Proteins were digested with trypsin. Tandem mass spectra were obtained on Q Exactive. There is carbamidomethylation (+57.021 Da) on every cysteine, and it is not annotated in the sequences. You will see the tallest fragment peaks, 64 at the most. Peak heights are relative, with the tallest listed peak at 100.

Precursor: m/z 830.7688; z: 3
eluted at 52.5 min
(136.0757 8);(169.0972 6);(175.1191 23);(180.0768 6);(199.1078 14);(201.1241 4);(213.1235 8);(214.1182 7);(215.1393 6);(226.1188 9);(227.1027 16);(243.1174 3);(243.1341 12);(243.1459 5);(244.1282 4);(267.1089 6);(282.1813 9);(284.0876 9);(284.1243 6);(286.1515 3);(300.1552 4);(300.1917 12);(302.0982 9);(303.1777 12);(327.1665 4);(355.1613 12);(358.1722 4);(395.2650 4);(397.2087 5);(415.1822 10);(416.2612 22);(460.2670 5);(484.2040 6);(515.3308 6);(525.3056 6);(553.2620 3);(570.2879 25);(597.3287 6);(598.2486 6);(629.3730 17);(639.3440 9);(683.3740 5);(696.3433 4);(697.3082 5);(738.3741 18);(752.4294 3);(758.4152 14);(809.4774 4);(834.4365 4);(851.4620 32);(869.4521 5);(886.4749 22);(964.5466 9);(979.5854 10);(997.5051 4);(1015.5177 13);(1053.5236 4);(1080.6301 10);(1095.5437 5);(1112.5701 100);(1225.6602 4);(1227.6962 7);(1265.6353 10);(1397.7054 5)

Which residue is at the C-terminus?
R = arginine.

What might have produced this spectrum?
* [Acetyl]-AVNKDPALLEGDLPEQENVLQR (confidence 99%)

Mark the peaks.
175.1191: y1; 303.1777: y2; 416.2612: y3; 515.3308: y4; 629.3730: y5; 758.4152: y6; 886.4749: y7; 1015.5177: y8; 1112.5701: y9; 1225.6602: y10; 1397.7054: y12; 213.1235: b2; 327.1665: b3; 570.2879: b5; 738.3741: b7; 851.4620: b8; 964.5466: b9; 1265.6353: b12; 286.1515: y2-NH3; 869.4521: y7-NH3; 997.5051: y8-H2O; 1095.5437: y9-NH3; 553.2620: b5-NH3; 834.4365: b8-NH3; 169.0972: int. PA; 199.1078: int. PE-CO; 214.1182: int. VN; 215.1393: int. LE-CO; 227.1027: int. PE; 243.1341: int. LE; 243.1459: int. NK; 244.1282: int. KD; 282.1813: int. PAL; 284.0876: int. EGD-H2O; 284.1243: int. DPA; 300.1552: int. LEG; 302.0982: int. EGD; 355.1613: int. PEQ; 358.1722: int. NKD; 395.2650: int. PALL; 397.2087: int. DPAL; 415.1822: int. LEGD; 484.2040: int. PEQE; 598.2486: int. PEQEN

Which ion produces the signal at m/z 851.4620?
m/z 851.4620 = b8; the first 8 residues (AVNKDPAL), charge 1+.